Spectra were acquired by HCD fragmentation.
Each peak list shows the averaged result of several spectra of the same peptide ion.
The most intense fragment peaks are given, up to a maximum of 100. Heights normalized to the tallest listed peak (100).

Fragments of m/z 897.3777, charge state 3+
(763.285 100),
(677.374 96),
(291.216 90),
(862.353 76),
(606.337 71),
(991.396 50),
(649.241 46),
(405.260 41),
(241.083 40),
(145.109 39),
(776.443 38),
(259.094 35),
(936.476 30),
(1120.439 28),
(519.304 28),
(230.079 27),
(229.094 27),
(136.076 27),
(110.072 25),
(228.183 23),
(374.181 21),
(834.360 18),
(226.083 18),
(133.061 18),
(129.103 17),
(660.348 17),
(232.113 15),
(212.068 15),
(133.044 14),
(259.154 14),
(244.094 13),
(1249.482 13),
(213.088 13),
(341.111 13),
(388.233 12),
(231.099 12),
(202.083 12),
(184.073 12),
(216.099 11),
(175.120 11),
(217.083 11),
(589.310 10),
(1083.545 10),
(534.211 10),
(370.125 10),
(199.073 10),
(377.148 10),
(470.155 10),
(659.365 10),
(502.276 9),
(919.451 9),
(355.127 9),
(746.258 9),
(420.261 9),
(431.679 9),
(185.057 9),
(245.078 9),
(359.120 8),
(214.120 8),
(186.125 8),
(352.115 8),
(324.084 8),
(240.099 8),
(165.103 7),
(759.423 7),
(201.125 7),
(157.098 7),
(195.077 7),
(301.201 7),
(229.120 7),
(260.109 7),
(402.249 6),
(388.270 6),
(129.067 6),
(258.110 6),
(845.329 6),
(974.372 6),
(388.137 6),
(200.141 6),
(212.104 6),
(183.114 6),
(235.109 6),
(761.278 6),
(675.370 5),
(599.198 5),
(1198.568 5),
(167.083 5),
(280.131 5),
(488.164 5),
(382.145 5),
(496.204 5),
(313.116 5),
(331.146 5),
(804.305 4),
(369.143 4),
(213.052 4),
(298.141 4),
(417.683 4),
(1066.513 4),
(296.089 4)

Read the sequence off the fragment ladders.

Converting the precursor at m/z 897.3777 (3+) to neutral mass gives 2689.111 Da.

y series | from C-terminus | start H2O + H+ (19.018):
y1 291.216: +272.198 = K(+144.10)
y2 405.260: +114.044 = N
y3 519.304: +114.044 = N
y4 606.337: +87.033 = S
y5 677.374: +71.037 = A
y6 776.443: +99.069 = V
y? 936.476: +160.033 = a gap that may be C + G (this step gives no order)
y? 1083.545: +147.069 = F
y? 1198.568: +115.023 = D
From: last y ion; to: whole peptide (MH+); difference: 1491.55 = unidentified residues

b series read N-terminus first; origin at a proton (1.007):
b1 259.154: +258.147 = N with the terminal +144.10
b2 374.181: +115.027 = D
b? 534.211: +160.030 = a gap that may be C + G (this step gives no order)
b? 649.241: +115.030 = D
b? 763.285: +114.044 = N
b? 862.353: +99.068 = V
b? 991.396: +129.043 = E
b? 1120.439: +129.043 = E
b? 1249.482: +129.043 = E

Across the two ladders, b 1249.482 to the complement of y 1198.568: 243.08 = a gap that may be D + Q, or E + N (this step gives no order)

Putting the steps together: [iTRAQ4plex]-ND[160.030 Da]DNVEEE[243.08 Da]DF[160.033 Da]VASNNK[iTRAQ4plex]. This is not a full sequence.

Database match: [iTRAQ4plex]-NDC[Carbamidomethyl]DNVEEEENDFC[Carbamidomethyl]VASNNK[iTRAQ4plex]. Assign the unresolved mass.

160.030 = C[Carbamidomethyl] (calculated 160.031)
243.08 = EN (calculated 243.086)
160.033 = C[Carbamidomethyl] (calculated 160.031)
Peptide mass: 2689.111 Da (calculated).

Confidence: high
Fragment ions: 763.29 (b5), 677.37 (y5), 291.22 (y1), 862.35 (b6), 606.34 (y4), 991.40 (b7), 649.24 (b4), 405.26 (y2), 241.08 (int. EE-H2O), 145.11 (whole tag), 776.44 (y6), 259.09 (int. EE), 936.48 (y7), 1120.44 (b8), 519.30 (y3), 230.08 (int. DN), 229.09 (int. NN), 374.18 (b2), 834.36 (a6), 226.08 (int. EN-H2O), 660.35 (y5-NH3), 232.11 (int. C[Carbamidomethyl]V-CO), 133.04 (imm(C(cam))), 259.15 (b1), 244.09 (int. EN), 1249.48 (b9), 341.11 (int. END-H2O), 388.23 (y2-NH3), 231.10 (int. EE-CO), 202.08 (int. SN), 184.07 (int. SN-H2O), 216.10 (int. EN-CO), 589.31 (y4-NH3), 1083.55 (y8), 534.21 (b3), 370.13 (int. EEE-H2O), 377.15 (int. NDF), 659.37 (y5-H2O), 502.28 (y3-NH3), 919.45 (y7-NH3), 746.26 (b5-NH3), 359.12 (int. END), 214.12 (int. NV), 186.13 (int. NV-CO), 759.42 (y6-NH3), 201.13 (int. VE-CO), 229.12 (int. VE), 260.11 (int. C[Carbamidomethyl]V), 845.33 (b6-NH3), 974.37 (b7-NH3), 388.14 (int. EEE), 1198.57 (y9), 488.16 (int. EEND), 331.15 (int. C[Carbamidomethyl]VA), 1066.51 (y8-NH3)